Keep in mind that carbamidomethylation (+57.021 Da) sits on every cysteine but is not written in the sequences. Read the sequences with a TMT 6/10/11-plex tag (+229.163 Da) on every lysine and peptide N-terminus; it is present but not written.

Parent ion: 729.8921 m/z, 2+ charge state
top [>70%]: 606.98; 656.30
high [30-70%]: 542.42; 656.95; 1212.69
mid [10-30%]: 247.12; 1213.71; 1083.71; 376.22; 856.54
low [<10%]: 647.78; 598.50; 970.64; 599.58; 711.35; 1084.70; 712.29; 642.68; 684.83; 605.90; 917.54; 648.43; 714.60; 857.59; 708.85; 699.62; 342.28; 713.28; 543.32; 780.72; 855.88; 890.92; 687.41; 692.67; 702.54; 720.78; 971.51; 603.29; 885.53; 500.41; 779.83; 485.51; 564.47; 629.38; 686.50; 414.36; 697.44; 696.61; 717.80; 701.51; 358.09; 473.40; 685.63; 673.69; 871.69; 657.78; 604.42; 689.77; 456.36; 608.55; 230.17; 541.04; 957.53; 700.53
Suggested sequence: IAQWQNLEVE
Match confidence: confident
Mods: only the fixed ones
Chemical formula: C63[13C]4H104N15[15N]O20
Calculated mass: 1457.7717 Da
Precursor error: -1.4 ppm
Backbone bonds with an ion: 6 of 9
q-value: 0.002
Protein match: Alpha-2-macroglobulin (A2M, Q7SIH1)
Protein positions: 175-184
Protein's organism: Bos taurus
Neutral mass: 1457.770 Da
Order not shown by the fragments: I1-A2, W4-Q5, V9-E10
Annotation: 247.12 y2, 376.22 y3, 603.29 y5, 917.54 y7, 414.36 b2, 542.42 b3, 856.54 b5, 970.64 b6, 1083.71 b7, 1212.69 b8, 543.32 b3 isotope, 857.59 b5 isotope, 971.51 b6 isotope, 1084.70 b7 isotope, 1213.71 b8 isotope

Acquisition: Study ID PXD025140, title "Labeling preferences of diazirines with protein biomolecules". The sample originates from Homo sapiens. Sample details: strain: SK-N-SH; material: cells; extract: streptavidin enrichment of probe-labelled proteins, tryptic peptides; fraction: fraction 3. Digestion protease: trypsin. Mass spectrometer: Orbitrap Fusion. Fragmentation method: CID. Fragment m/z values are accurate only to about 0.5.